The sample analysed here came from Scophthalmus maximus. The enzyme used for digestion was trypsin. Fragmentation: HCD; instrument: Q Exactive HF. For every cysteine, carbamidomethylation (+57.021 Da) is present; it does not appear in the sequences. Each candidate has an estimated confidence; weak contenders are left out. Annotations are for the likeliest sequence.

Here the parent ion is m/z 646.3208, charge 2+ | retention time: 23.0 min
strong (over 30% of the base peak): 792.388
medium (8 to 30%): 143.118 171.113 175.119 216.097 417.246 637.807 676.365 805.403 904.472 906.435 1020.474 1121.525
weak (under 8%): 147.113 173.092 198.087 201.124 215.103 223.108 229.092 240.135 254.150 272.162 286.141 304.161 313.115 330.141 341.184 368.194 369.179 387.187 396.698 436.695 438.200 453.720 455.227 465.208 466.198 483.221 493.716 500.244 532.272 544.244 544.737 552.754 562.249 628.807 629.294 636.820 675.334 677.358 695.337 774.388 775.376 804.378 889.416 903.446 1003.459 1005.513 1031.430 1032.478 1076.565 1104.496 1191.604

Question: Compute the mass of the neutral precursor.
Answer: 1290.627 Da = 2 × (m/z − 1.00728).

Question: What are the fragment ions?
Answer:
a2: 143.118
b2: 171.113
y1: 175.119
internal TN-18: 198.087
internal TN: 216.097
internal NN: 229.092
b3-18: 254.150
b3: 272.162
y2: 304.161
internal TNN: 330.141
b4-18: 368.194
b4-17: 369.179
y6^2+: 396.698
y3: 417.246
y7^2+: 453.720
b5-17: 483.221
b5: 500.244
y4: 532.272
y9-17^2+: 552.754
precursor-17^2+: 637.807
y5: 695.337
y6: 792.388
y7: 906.435
y8: 1020.474
y9-17: 1104.496
y9: 1121.525

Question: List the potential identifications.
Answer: GITNNPYDLER
Conf.: 99%
Competing matches: none found
Apparently also in the isolation window: VDATVESEIATR [z=2] - b2 215.103, b3 286.141, b4 387.187, y6 676.365, y7 805.403, y8 904.472, y10 1076.565